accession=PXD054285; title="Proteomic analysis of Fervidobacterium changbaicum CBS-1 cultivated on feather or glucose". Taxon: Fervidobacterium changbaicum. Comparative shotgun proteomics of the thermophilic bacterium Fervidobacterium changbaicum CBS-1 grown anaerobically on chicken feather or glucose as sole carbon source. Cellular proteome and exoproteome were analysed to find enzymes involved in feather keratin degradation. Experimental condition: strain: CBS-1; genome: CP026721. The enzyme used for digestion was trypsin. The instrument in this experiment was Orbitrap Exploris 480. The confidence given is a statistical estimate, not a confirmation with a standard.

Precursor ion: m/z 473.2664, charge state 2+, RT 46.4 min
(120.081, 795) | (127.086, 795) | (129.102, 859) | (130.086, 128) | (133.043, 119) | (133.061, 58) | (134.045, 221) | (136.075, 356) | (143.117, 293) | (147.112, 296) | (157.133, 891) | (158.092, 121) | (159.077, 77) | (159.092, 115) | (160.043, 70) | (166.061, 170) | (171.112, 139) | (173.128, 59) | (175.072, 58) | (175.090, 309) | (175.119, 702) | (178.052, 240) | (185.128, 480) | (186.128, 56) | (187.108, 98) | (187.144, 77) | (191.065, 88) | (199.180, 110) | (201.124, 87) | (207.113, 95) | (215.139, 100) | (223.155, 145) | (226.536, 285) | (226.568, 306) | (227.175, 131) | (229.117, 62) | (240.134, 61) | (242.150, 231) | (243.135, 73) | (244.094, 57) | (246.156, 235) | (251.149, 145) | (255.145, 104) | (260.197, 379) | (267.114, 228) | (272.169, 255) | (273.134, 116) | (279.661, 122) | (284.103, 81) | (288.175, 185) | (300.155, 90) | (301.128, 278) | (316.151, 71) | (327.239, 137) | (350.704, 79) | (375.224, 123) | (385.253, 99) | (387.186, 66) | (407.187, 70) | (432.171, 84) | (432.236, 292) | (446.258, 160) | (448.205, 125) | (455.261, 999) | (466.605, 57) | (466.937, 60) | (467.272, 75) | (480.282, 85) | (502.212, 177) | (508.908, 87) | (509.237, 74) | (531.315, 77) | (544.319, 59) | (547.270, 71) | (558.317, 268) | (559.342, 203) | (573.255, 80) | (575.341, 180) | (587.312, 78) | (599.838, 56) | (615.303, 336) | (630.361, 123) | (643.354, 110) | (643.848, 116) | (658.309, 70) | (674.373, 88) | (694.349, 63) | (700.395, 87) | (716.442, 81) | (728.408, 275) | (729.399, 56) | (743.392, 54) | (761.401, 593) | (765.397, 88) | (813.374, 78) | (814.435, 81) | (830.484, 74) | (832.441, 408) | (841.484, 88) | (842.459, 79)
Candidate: LASDIADLK
ID confidence: toss-up, 50%
Next best: LASDLADLK [toss-up, 50%]
Annotation (first sequence):
147.11: y1 +K
260.20: y2 +L
375.22: y3 +D
446.26: y4 +A
559.34: y5 +I
674.37: y6 +D
761.40: y7 +S
832.44: y8 +A
185.13: b2 +LA
387.19: b4 +SD
129.10: y1-H2O
130.09: y1-NH3
743.39: y7-H2O
814.44: y8-H2O
157.13: a2
300.16: DIA internal
316.15: SDI internal